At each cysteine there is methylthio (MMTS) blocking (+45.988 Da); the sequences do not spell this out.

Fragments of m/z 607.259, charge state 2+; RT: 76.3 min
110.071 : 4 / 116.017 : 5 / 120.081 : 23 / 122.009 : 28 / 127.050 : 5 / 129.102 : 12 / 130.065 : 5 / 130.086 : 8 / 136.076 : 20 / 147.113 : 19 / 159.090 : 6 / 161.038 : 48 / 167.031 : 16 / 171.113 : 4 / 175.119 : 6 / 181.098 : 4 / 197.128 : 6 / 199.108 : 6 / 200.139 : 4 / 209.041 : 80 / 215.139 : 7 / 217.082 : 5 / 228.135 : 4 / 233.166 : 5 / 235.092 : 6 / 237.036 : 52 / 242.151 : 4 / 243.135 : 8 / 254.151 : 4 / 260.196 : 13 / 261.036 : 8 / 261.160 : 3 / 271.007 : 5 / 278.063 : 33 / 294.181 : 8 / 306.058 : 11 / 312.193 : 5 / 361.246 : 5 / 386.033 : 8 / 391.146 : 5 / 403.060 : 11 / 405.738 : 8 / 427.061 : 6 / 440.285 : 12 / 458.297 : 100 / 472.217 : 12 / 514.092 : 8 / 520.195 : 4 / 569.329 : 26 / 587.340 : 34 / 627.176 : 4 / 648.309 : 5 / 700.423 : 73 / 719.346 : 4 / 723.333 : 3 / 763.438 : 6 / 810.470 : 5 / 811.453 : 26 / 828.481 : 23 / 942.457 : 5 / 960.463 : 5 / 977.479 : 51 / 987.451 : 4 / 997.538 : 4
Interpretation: SCCQLEPTLK
Match confidence: 99%
Mods: only the fixed ones
Formula: C48H84N12O16S4
Share of listed intensity explained: 70%
Taxon: Rattus norvegicus
Neutral mass: 1212.503 Da
What each peak is:
mz,ion
129.102,y(1)-H2O+
130.086,y(1)-NH3+
147.113,y(1)+
171.113,internal PT-CO
181.098,internal PT-H2O
197.128,internal TL-H2O
199.108,internal PT
209.041,a(2)+
215.139,internal TL
237.036,b(2)+
242.151,internal QL
243.135,internal LE
260.196,y(2)+
278.063,internal CQ
294.181,internal PTL-H2O
312.193,internal PTL
361.246,y(3)+
386.033,b(3)+
391.146,internal CQL
405.738,y(7)-H2O++
427.061,internal CCQ
440.285,y(4)-H2O+
458.297,y(4)+
514.092,b(4)+
569.329,y(5)-H2O+
587.340,y(5)+
627.176,b(5)+
700.423,y(6)+
810.470,y(7)-H2O+
811.453,y(7)-NH3+
828.481,y(7)+
977.479,y(8)+

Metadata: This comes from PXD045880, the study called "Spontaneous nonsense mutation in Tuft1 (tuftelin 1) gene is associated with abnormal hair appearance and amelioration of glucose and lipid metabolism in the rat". Organism of origin: Rattus norvegicus. Recorded for this sample: strain: BXH6 recombinant inbred; material: liver; genotype: Tuft1 nonsense mutant. Proteolysis was carried out with trypsin. Acquisition: HCD on Orbitrap Exploris 480.